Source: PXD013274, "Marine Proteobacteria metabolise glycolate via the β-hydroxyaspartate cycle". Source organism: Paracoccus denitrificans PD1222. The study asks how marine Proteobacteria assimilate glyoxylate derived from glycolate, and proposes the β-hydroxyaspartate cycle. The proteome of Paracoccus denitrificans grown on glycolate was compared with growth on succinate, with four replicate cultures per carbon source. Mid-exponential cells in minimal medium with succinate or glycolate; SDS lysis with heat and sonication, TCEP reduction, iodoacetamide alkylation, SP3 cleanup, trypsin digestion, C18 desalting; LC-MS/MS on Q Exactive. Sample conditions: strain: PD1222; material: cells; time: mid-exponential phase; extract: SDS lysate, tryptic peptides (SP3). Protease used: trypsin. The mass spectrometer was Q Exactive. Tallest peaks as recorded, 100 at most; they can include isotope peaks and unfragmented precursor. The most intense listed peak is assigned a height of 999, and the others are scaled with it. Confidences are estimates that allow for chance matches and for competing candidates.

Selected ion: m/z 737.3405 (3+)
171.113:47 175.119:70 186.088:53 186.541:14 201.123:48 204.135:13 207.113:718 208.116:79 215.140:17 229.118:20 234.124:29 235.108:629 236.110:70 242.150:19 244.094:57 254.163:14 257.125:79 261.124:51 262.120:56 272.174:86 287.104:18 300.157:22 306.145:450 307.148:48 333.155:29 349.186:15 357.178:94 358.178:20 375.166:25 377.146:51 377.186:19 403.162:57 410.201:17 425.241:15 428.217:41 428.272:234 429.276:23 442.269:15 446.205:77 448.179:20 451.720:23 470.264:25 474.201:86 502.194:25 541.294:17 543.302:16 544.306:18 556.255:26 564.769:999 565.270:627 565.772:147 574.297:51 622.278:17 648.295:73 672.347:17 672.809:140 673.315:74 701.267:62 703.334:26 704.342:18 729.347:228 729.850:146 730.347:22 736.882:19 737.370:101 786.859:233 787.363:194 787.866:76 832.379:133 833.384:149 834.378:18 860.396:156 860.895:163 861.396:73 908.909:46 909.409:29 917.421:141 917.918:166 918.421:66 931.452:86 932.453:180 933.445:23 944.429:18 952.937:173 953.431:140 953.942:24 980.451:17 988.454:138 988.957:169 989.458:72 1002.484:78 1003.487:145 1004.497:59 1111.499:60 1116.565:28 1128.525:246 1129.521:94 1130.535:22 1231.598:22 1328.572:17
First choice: AYAANFDITDPETEEDRPR
Est. probability: 99%
Modifications: none; Calculated mass: 2208.9924 Da; Precursor mass error: +3.3 ppm; Bonds covered: 15 of 18; Source protein: Cytochrome c1 (petC, P13627); Protein's organism: Paracoccus denitrificans; Precursor neutral mass: 2209.000 Da; Order not shown by the fragments: A1-Y2, P11-E12, T13-E14
Fragment ions:
- 175.12: y1
- 186.09: int(AN)
- 201.12: int(DI-28)
- 207.11: a2
- 208.12: a2 iso1
- 215.14: int(IT)
- 229.12: int(DI)
- 234.12: int(NF-28)
- 235.11: b2
- 236.11: b2 iso1
- 254.16: y2-18
- 257.13: int(AAN)
- 262.12: int(NF)
- 272.17: y2
- 306.15: b3
- 307.15: b3 iso1
- 333.16: int(ANF)
- 349.19: a4
- 377.15: int(NFD)
- 377.19: b4
- 428.27: y3
- 429.28: y3 iso1
- 451.72: y7^2
- 474.20: b5-17
- 543.30: y4
- 556.26: y9-17^2
- 564.77: y9^2
- 565.27: y9^2 iso1
- 565.77: y9^2 iso2
- 622.28: y10^2
- 672.35: y5
- 672.81: y11^2
- 673.32: y11^2 iso1
- 701.27: int(PETEED)
- 729.35: y12^2
- 729.85: y12^2 iso1
- 730.35: y12^2 iso2
- 786.86: y13^2
- 787.36: y13^2 iso1
- 787.87: y13^2 iso2
- 860.40: y14^2
- 860.90: y14^2 iso1
- 861.40: y14^2 iso2
- 908.91: y15-17^2
- 909.41: y15-17^2 iso1
- 917.42: y15^2
- 917.92: y15^2 iso1
- 918.42: y15^2 iso2
- 944.43: y16-17^2
- 952.94: y16^2
- 953.43: y16^2 iso1
- 988.45: y17^2
- 988.96: y17^2 iso1
- 989.46: y17^2 iso2
- 1111.50: y9-17
- 1128.53: y9
- 1129.52: y9 iso1
Probably co-isolated: LGADLAVEEGAEAAR, charge 2, m/z 736.37; its peaks: b2 171.11, b3 242.15, b4 357.18, b5 470.26, y6 574.30, y7 703.33, y8 832.38, y9 931.45, y10 1002.48